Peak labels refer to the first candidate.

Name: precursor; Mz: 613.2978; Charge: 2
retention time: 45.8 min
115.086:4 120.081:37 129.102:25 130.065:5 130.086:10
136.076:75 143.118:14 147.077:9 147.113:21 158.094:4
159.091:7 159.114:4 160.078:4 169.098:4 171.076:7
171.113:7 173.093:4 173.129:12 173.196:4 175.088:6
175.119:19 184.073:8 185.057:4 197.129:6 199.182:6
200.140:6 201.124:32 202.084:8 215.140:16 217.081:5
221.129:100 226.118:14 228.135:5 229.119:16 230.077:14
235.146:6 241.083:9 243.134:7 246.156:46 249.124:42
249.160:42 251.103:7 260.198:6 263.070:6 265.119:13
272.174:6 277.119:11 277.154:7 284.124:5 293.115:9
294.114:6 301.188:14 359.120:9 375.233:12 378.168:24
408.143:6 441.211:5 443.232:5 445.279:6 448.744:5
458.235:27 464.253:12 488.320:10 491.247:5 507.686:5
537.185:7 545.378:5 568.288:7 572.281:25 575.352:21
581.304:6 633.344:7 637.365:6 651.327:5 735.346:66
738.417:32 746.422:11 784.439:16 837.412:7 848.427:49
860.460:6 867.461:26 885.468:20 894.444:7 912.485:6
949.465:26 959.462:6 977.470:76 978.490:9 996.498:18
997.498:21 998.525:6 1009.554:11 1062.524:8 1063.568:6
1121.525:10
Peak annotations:
- 175.119: y1 +R
- 246.156: y2 +A
- 458.235: y4 +PD
- 572.281: y5 +N
- 735.346: y6 +Y
- 848.427: y7 +L
- 977.470: y8 +E
- 249.124: b2 +TF
- 378.168: b3 +E
- 491.247: b4 +L
- 158.094: y1-NH3
- 441.211: y4-NH3
- 959.462: y8-H2O
- 221.129: a2
- 215.140: int(EL-CO)
- 243.134: int(EL)
- 249.160: int(LY-CO)
- 277.119: int(FE)
- 277.154: int(LY)
- 284.124: int(PDA)
- 120.081: F immonium
- 136.076: Y immonium
ID: TFELYNPDAR, 0.99
PTMs: none
Molecular formula: C55H80N14O18
Precursor error: +2.9 ppm
Share of listed intensity explained: 49%

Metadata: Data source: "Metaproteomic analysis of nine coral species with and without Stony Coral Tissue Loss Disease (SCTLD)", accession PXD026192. Recorded for this sample: organism: Diploria labyrinthiformis; material: coral nubbin (tissue with skeleton). Digestion: trypsin. Mass spectrometer used: Orbitrap Fusion Lumos.